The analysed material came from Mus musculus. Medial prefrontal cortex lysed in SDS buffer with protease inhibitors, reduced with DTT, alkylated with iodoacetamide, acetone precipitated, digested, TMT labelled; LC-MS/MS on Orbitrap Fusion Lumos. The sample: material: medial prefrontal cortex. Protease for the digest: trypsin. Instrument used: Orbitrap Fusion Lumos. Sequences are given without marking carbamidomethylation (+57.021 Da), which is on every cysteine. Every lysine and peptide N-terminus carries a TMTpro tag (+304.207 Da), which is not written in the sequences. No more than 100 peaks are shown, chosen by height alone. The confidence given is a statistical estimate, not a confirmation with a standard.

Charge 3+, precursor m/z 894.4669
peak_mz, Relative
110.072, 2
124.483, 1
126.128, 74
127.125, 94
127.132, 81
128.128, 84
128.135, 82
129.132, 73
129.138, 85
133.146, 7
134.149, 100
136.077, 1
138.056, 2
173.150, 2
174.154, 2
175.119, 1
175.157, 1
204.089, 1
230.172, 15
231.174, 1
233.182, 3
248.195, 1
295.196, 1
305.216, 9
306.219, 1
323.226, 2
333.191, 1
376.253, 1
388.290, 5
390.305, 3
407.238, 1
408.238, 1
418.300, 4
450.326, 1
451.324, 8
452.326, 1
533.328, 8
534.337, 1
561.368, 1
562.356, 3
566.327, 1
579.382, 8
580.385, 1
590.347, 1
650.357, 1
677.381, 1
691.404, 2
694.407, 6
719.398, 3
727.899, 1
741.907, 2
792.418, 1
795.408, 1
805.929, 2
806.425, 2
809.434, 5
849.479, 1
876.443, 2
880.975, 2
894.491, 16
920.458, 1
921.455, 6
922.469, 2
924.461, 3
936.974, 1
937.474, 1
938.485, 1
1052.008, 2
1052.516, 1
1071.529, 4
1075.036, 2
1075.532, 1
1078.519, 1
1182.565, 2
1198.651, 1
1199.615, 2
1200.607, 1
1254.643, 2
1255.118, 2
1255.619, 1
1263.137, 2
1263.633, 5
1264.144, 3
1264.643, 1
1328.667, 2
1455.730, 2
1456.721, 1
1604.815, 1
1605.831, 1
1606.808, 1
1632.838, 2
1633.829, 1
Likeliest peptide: LDGESDKEQFDDDQK
Certainty: 0.99
Modified residues: only the fixed ones
Molecular formula: C96[13C]21H184N22[15N]6O42
Calculated mass: 2680.3650 Da
Precursor error: +5.2 ppm
Backbone bonds with an ion: 14 of 14
Species: Mus musculus
Fragment ions:
134.149  tag reporter
127.125  tag reporter
129.138  tag reporter
128.128  tag reporter
128.135  tag reporter
127.132  tag reporter
126.128  tag reporter
129.132  tag reporter
305.216  intact tag
533.328  b2
579.382  y2
451.324  y1
133.146  tag reporter
694.407  y3
921.455  b6
809.434  y4
418.300  b1
1071.529  y6
719.398  b4
390.305  a1
924.461  y5
562.356  a3
1182.565  y7-NH3
880.975  y9++
806.425  b5
1052.008  b13++
741.907  b8++
805.929  b9++
1075.036  y13++
677.381  b7++
792.418  y4-NH3
936.974  b11++
534.337  b2 isotope
1052.516  b13++ isotope
452.326  y1 isotope
561.368  y2-H2O
306.219  intact tag isotope
590.347  b3
1075.532  y13++ isotope
580.385  y2 isotope
938.485  y10++
937.474  b11++ isotope